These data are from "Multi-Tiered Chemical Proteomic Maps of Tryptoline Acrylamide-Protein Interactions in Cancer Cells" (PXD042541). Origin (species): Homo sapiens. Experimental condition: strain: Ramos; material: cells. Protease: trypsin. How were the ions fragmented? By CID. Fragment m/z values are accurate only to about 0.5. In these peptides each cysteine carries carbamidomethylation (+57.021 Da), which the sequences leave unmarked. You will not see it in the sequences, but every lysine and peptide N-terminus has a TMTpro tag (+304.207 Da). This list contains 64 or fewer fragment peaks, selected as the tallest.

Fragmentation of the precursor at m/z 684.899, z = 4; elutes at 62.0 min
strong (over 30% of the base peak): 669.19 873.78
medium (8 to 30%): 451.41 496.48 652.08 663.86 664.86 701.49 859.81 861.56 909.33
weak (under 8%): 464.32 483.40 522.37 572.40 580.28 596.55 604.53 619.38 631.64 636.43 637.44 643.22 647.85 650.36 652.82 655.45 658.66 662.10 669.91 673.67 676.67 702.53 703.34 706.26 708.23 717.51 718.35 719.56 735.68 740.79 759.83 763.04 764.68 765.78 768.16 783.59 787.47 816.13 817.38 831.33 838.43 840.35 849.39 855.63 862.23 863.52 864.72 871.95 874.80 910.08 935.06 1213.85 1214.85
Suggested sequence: DLKPENVLLDAHM(+15.99)NAK
Chance of being right: 0.99
Cleavages seen: 6 of 15
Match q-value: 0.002
Stretches of unproven order: D1-D10
Explained peaks: 451.41 (y1); 496.48 (y6++); 522.37 (y2); 636.43 (y3); 652.08 (b12+++); 701.49 (b13+++); 873.78 (b10++); 909.33 (b11++)